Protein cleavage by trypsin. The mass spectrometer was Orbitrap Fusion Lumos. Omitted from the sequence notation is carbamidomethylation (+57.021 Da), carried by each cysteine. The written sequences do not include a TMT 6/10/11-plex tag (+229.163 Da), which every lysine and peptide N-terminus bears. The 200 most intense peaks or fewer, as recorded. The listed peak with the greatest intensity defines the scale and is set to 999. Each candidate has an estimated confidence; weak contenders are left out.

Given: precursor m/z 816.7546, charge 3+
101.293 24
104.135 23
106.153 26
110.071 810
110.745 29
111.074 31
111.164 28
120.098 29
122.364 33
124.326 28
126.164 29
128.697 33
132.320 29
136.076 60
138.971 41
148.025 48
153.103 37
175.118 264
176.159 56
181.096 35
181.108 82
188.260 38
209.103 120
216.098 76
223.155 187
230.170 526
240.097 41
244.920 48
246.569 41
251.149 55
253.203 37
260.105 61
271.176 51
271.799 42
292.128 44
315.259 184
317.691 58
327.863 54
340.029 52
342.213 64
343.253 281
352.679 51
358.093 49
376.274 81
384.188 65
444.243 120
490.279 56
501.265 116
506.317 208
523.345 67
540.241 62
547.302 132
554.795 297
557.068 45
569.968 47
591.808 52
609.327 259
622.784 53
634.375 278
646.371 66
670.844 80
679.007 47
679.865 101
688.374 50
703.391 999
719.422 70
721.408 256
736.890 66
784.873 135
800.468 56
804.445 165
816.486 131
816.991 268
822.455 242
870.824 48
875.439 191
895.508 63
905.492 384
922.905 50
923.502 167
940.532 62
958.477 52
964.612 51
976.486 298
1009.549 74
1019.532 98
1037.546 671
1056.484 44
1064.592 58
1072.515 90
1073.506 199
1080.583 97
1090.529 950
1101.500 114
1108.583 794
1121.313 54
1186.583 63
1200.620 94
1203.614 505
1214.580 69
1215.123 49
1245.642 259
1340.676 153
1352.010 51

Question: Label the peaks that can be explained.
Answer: 110.07 = imm H, 111.07 = imm H M+1, 136.08 = imm Y, 175.12 = y1, 181.11 = internal AH-CO, 209.10 = internal AH, 216.10 = internal QS, 223.16 = internal HI-CO, 230.17 = cleaved tag, 251.15 = internal HI, 260.11 = internal GMA, 271.18 = y2-NH3, 292.13 = internal YQ, 315.26 = a1, 342.21 = y3-NH3, 343.25 = b1, 490.28 = y4, 506.32 = b2, 547.30 = y5, 634.38 = b3, 646.37 = y6, 670.84 = y13^2+, 679.87 = b10^2+, 703.39 = y7, 721.41 = b4, 736.89 = b11^2+, 804.45 = b5-H2O, 822.46 = b5, 875.44 = y9, 895.51 = a6, 905.49 = b6-H2O, 923.50 = b6, 958.48 = y10-H2O, 976.49 = y10, 1009.55 = a7, 1019.53 = b7-H2O, 1037.55 = b7, 1072.52 = y11-H2O, 1073.51 = y11-NH3, 1080.58 = a8, 1090.53 = y11, 1108.58 = b8, 1186.58 = y12-NH3, 1203.61 = y12, 1245.64 = b9, 1340.68 = y13

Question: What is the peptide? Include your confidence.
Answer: IYQSTTNAHINTGDGVGMALR
Posterior probability: 99%
Close rivals: none in contention

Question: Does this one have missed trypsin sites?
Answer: No missed sites.

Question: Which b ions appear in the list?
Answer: b1, b2, b3, b4, b5, b6, b7, b8, b9, b10 and b11.

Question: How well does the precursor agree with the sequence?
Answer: From the calculated m/z, 816.7549, an error of -0.4 ppm follows.

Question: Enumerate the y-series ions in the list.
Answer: y1, y4, y5, y6, y7, y9, y10, y11, y12 and y13.